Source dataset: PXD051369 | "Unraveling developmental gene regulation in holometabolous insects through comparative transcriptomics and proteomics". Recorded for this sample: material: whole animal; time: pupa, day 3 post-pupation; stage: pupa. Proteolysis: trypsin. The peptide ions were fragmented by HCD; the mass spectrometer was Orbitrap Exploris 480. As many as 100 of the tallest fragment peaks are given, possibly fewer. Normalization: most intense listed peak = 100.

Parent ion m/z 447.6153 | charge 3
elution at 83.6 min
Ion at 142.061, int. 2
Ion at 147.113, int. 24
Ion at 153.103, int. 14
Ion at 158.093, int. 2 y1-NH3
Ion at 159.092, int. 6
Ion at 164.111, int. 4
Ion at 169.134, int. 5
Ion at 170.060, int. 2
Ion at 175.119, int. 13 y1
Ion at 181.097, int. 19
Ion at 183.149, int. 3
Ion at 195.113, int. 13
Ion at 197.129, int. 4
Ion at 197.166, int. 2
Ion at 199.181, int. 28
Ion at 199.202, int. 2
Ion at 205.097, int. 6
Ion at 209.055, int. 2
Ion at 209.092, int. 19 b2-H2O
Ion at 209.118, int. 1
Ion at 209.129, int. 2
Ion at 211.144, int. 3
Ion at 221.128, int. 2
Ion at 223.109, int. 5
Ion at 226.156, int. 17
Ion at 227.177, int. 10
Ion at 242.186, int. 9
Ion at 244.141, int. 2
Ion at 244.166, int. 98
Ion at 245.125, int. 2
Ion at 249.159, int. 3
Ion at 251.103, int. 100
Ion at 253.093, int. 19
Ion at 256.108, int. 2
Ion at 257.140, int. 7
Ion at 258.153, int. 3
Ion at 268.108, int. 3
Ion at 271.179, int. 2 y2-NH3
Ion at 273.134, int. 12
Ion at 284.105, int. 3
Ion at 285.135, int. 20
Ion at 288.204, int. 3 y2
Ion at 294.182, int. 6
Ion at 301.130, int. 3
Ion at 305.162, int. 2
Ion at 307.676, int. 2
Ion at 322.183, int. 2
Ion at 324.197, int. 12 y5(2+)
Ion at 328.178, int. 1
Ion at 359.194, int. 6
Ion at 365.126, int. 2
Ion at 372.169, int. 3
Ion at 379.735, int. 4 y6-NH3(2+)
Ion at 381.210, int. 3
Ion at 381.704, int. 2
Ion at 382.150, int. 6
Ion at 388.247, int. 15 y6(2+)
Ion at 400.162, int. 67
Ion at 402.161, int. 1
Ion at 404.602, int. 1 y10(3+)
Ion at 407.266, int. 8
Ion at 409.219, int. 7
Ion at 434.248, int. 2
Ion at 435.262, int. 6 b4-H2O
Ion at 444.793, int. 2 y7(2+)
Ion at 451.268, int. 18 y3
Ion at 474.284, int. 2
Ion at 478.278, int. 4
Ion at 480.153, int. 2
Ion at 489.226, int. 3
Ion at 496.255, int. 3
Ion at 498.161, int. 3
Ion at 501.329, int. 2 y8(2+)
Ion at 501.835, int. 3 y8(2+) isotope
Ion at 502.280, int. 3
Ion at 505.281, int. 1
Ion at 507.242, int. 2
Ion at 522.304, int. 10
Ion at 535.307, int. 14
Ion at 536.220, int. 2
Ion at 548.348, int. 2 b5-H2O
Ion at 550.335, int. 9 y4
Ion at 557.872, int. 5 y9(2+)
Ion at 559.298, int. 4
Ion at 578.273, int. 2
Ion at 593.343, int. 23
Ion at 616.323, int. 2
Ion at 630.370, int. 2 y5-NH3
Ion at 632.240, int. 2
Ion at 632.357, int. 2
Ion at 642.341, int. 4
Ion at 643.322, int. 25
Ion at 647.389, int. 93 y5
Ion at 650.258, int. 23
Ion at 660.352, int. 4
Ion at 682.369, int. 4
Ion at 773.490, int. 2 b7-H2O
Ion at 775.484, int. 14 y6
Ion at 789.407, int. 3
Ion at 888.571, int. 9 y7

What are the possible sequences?
EPLIIKPVYLR [secure]
Likely also present: NWALFSR, 2+, precursor 447.23. Ions: 301.130 -> b2 | 372.169 -> b3 | 409.219 -> y3 | 522.304 -> y4 | 593.343 -> y5